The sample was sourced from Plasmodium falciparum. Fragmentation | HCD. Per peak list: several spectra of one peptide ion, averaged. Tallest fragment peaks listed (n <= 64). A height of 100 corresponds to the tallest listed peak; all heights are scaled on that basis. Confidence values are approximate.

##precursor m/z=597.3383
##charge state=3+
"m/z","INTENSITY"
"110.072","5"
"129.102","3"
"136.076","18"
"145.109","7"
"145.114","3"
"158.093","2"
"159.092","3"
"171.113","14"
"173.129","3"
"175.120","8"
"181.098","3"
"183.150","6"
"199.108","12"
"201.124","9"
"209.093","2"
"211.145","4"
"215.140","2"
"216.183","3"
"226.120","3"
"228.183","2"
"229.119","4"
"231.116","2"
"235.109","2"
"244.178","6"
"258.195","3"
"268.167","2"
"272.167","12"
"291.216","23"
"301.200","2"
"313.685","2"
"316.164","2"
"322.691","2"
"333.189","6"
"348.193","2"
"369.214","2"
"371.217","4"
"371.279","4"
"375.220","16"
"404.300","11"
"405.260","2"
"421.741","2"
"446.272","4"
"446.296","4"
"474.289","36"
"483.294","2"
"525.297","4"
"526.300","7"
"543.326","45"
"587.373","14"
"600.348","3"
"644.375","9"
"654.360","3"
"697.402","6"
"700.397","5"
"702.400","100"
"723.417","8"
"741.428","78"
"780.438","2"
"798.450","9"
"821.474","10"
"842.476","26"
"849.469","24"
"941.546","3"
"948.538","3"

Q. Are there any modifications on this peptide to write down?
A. Yes, modified as follows: an iTRAQ 4-plex tag on the N-terminus.

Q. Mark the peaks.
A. 175.120 (y(1) +R) | 333.189 (y(3) +GT) | 446.272 (y(4) +L) | 543.326 (y(5) +P) | 272.167 (y(5)²⁺) | 644.375 (y(6) +T) | 322.691 (y(6)²⁺) | 741.428 (y(7) +P) | 371.217 (y(7)²⁺) | 842.476 (y(8) +T) | 421.741 (y(8)²⁺) | 941.546 (y(9) +V) | 244.178 (b(1) +[iTRAQ4plex]-V) | 375.220 (b(2) +M) | 474.289 (b(3) +V) | 587.373 (b(4) +L) | 702.400 (b(5) +D) | 849.469 (b(6) +F) | 948.538 (b(7) +V) | 158.093 (y(1)-NH3) | 316.164 (y(3)-NH3) | 526.300 (y(5)-NH3) | 313.685 (y(6)-H2O²⁺) | 723.417 (y(7)-H2O) | 216.183 (a(1)) | 446.296 (a(3)) | 821.474 (a(6)) | 171.113 (int LG) | 173.129 (int VT-CO) | 181.098 (int TP-H2O) | 183.150 (int PL-CO) | 199.108 (int TP) | 201.124 (int VT) | 211.145 (int PL) | 229.119 (int LD) | 231.116 (int MV) | 268.167 (int PLG) | 348.193 (int FVT) | 369.214 (int TPLG) | 145.109 (whole tag)

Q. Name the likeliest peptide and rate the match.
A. [iTRAQ4plex]-VMVLDFVTPTPLGTR (prob. 0.99)

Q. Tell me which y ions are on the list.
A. y1, y3, y4, y5, y6, y7, y8 and y9.